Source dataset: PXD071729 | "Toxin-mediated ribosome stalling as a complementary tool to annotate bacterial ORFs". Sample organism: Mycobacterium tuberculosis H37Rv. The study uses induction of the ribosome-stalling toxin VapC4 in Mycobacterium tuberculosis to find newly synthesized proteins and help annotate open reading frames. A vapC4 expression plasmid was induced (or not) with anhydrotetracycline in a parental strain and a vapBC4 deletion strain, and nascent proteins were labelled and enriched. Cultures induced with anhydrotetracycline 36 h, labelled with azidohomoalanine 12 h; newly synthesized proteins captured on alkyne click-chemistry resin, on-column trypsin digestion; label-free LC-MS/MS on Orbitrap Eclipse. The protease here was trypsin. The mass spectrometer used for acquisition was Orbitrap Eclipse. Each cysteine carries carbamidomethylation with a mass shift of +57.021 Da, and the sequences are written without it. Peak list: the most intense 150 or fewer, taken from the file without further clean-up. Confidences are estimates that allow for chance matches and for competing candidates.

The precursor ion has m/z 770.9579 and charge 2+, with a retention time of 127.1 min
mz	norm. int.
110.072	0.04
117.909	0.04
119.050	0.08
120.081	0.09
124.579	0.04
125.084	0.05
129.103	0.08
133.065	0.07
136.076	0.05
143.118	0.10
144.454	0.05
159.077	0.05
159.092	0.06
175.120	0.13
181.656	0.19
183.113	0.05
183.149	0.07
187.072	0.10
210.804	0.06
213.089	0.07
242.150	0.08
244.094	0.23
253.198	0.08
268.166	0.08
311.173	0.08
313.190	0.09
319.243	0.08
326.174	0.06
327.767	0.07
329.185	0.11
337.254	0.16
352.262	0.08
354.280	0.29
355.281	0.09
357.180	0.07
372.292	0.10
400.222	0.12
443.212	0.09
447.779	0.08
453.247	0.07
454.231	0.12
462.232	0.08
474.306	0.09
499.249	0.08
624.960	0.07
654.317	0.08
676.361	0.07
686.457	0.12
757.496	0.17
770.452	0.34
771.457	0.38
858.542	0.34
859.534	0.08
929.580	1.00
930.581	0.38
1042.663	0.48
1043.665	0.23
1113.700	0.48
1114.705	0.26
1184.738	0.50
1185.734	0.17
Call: GEGLAAIATALVVSLR - 0.99
Calculated monoisotopic mass: 1539.8984 Da
Error: +1.8 ppm
Intensity explained: 57%
Bonds covered: 11 of 15
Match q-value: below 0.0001
Precursor neutral mass: 1539.901 Da
Stretches of unproven order: G1-E2, L11-V12, V13-L15
Ion assignments: 175.120 y1; 474.306 y4; 686.457 y6; 757.496 y7; 858.542 y8; 929.580 y9; 1042.663 y10; 1113.700 y11; 1184.738 y12; 187.072 b2; 244.094 b3; 357.180 b4; 499.249 b6; 159.077 a2; 329.185 a4; 242.150 internal GLA; 313.190 internal GLAA; 930.581 y9 isotope; 1043.665 y10 isotope; 1114.705 y11 isotope; 1185.734 y12 isotope